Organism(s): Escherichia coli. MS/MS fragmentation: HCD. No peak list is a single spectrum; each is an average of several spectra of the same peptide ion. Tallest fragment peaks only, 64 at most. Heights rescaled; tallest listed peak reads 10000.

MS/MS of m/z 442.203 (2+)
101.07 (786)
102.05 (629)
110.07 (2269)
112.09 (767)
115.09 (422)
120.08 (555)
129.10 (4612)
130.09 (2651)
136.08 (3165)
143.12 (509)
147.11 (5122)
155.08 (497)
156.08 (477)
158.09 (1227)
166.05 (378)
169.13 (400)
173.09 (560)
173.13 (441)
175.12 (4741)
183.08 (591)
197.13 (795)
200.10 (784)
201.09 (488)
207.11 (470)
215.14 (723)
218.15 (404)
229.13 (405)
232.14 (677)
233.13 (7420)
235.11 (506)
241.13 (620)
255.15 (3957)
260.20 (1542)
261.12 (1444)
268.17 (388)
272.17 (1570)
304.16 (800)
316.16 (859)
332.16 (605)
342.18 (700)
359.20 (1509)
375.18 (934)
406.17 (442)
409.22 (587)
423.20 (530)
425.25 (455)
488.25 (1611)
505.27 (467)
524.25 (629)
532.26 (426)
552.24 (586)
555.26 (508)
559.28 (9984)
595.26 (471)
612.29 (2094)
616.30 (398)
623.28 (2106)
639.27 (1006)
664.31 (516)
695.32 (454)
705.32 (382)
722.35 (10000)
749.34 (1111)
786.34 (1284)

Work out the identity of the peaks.
- y1+ +R, 175.12
- y3+ +TM[Oxidation], 423.20
- y4+ +E, 552.24
- y5+ +A, 623.28
- y6+ +Y, 786.34
- b2+ +PY, 261.12
- b3+ +A, 332.16
- y1-NH3+, 158.09
- y3-CH4SO+, 359.20
- y3-NH3+, 406.17
- y4-CH4SO+, 488.25
- y5-CH4SO+, 559.28
- y6-CH4SO+, 722.35
- a2+, 233.13
- a3+, 304.16
- imm. E, 102.05
- imm. R-NH3, 112.09
- imm. Y, 136.08

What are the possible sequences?
- PYAETM[Oxidation]R | very high, 99%

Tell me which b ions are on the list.
b2 and b3.

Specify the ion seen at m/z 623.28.
Identity of m/z 623.28: y5+ - the last 5 residues (AETMR), charge 1+.

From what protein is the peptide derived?
ATP synthase gamma chain (atpG, P0ABA6), residues 44 to 50.